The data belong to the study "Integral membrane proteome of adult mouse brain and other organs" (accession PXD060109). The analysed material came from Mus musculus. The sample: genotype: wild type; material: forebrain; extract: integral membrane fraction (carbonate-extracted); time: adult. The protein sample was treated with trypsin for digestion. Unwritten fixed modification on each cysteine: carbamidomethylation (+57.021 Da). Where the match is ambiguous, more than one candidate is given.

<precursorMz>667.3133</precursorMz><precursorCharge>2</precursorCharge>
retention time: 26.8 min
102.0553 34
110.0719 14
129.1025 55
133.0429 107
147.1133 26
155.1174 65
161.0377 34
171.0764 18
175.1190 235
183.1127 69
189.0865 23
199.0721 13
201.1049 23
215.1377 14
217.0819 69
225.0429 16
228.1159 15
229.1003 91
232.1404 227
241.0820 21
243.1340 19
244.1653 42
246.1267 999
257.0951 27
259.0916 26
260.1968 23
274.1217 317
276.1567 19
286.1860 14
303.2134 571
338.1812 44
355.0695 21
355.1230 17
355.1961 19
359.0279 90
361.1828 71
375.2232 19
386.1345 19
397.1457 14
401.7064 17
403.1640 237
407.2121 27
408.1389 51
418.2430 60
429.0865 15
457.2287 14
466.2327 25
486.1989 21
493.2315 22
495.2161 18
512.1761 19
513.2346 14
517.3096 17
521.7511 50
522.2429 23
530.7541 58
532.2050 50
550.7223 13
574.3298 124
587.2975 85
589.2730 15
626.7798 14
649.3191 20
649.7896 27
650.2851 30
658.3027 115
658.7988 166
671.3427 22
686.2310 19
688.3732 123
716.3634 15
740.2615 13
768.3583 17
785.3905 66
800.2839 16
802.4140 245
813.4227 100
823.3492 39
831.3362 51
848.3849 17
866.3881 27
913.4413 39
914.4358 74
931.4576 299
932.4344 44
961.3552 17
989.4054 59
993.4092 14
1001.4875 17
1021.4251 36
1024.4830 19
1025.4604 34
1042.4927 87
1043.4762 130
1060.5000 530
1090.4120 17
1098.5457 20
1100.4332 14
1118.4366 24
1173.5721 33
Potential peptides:
1. CLEENNGVDKR (confidence 50%)
2. CIEENNGVDKR (confidence 50%)
The I/L forms fit the peaks equally well.
Measured neutral mass: 1332.612 Da
Labelled peaks, taking the likeliest candidate: 246.1267 a2 | 303.2134 y2 | 1060.5000 y9 | 274.1217 b2 | 931.4576 y8 | 802.4140 y7 | 403.1640 b3 | 175.1190 y1 | 658.7988 precursor-NH3 2+ | 1043.4762 y9-NH3 | 574.3298 y5 | 688.3732 y6 | 658.3027 precursor-H2O 2+ | 133.0429 a1 | 1042.4927 y9-H2O | 587.2975 y10 2+ | 914.4358 y8-NH3 | 785.3905 y7-NH3 | 418.2430 y3 | 530.7541 y9 2+ | 521.7511 y9-H2O 2+ | 532.2050 b4 | 913.4413 y8-H2O | 102.0553 imm E | 259.0916 internal EE | 466.2327 y8 2+ | 522.2429 y9-NH3 2+ | 671.3427 y6-NH3 | 241.0820 internal EE-H2O | 243.1340 internal LE | 517.3096 y4 | 800.2839 b7-NH3 | 286.1860 y2-NH3 | 215.1377 internal LE-CO | 457.2287 y8-H2O 2+